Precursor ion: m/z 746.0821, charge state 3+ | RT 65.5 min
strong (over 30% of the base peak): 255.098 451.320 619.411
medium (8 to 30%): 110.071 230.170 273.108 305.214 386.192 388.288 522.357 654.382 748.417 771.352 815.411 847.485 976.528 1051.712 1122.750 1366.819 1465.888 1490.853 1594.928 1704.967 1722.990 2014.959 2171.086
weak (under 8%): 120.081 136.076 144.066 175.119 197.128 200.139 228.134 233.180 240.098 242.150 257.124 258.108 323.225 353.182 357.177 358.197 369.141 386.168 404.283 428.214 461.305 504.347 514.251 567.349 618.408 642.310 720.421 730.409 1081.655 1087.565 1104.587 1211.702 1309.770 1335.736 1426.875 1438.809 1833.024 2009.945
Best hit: [Acetyl]-TELQQEVEDAK[TMTpro]PAK[TMTpro] (99%)
Modifications: acetylation on the N-terminus, a TMTpro tag on K11 and a TMTpro tag on K14
Chemical formula: C85[13C]14H164N20[15N]4O33
Monoisotopic mass: 2235.2244 Da
Error: +0.0 ppm
Share of listed intensity explained: 63%
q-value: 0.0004
Protein's organism: Rattus norvegicus
Precursor neutral mass: 2235.224 Da
What each peak is: 451.320 -> y1, 522.357 -> y2, 619.411 -> y3, 1051.712 -> y4, 1122.750 -> y5, 1366.819 -> y7, 1465.888 -> y8, 1594.928 -> y9, 1722.990 -> y10, 144.066 -> b1, 273.108 -> b2, 386.192 -> b3, 514.251 -> b4, 642.310 -> b5, 771.352 -> b6, 504.347 -> y2-H2O, 1704.967 -> y10-H2O, 1833.024 -> y11-H2O, 255.098 -> b2-H2O, 358.197 -> a3, 240.098 -> internal QE-H2O, 242.150 -> internal LQ, 257.124 -> internal QQ, 258.108 -> internal QE, 357.177 -> internal QEV, 386.168 -> internal QQE, 748.417 -> internal EDAK[TMTpro], 305.214 -> cleaved tag

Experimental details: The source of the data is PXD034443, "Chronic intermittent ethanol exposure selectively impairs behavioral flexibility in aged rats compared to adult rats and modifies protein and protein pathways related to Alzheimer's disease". The analysed material came from Rattus norvegicus. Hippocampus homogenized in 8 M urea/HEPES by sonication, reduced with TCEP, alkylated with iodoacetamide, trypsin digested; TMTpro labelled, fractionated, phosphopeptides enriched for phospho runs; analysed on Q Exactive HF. Recorded for this sample: material: hippocampus; time: young adult (8 weeks old at start); tmt mix: ethanol gavage and water gavage rats; fraction: 13. The protease here was trypsin. MS used: Q Exactive HF.